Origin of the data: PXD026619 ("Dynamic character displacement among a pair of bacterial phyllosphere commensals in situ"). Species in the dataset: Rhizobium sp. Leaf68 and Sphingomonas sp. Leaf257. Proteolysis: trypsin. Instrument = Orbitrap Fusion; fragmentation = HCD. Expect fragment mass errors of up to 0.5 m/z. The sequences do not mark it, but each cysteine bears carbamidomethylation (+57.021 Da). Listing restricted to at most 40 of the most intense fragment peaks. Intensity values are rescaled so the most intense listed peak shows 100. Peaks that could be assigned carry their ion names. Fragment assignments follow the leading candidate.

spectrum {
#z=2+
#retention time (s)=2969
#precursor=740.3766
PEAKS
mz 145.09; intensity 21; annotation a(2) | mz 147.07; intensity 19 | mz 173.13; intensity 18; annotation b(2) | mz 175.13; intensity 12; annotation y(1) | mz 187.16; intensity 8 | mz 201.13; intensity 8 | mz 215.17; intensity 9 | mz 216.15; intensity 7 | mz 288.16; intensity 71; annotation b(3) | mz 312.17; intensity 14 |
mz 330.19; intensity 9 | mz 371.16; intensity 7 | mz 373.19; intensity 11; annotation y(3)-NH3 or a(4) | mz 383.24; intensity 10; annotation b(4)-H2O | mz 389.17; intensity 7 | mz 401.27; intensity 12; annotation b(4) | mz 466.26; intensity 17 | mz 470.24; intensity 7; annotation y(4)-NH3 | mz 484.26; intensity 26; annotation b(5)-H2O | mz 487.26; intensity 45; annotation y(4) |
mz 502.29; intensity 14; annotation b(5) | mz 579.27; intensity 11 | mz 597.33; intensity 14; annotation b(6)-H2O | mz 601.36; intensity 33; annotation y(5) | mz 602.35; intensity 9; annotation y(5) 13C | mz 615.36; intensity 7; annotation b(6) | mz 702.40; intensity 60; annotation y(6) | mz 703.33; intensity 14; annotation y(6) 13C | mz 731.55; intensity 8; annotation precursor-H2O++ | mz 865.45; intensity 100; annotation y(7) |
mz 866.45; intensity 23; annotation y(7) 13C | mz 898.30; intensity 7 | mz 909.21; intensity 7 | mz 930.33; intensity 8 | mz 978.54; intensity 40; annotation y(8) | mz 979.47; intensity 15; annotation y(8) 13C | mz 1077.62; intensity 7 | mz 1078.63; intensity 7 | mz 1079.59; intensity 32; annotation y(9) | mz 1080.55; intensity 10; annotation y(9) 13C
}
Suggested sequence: TADLTLYTNPQSR, near certain, 99%
Modified residues: none; Calculated mass: 1478.7365 Da; Matched intensity: 80%; Bonds covered: 9 of 12; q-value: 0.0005; Measured neutral mass: 1478.739 Da; Order not fixed by the main ion series: T1-A2, P10-S12